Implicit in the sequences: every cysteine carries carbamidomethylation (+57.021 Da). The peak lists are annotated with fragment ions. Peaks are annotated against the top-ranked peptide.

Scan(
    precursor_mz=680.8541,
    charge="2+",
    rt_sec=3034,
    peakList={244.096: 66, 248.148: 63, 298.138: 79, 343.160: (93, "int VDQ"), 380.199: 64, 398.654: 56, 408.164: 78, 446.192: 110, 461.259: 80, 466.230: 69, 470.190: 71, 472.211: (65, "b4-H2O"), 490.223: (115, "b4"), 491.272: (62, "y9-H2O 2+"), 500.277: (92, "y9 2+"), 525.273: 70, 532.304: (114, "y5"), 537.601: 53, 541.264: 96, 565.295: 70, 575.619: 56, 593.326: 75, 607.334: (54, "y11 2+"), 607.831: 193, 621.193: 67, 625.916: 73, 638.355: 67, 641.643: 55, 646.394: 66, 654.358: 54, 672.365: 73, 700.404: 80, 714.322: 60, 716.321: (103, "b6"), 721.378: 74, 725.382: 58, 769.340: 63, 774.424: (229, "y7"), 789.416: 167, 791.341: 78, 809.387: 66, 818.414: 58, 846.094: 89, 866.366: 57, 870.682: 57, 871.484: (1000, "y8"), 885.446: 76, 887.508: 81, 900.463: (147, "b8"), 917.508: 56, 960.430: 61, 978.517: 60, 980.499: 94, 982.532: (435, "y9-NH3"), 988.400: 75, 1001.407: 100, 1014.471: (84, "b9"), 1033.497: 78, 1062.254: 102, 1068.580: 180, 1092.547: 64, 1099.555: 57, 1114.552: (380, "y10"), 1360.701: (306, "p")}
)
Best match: FVDQPELANLSK
Est. probability: 0.99
PTMs: none; Elemental formula: C61H97N15O20; Theoretical neutral mass: 1359.7034 Da; Neutral mass: 1359.694 Da; Order taken from the database: L10-K12

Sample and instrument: Proteins were proteolysed with trypsin. These spectra were measured on timsTOF Pro.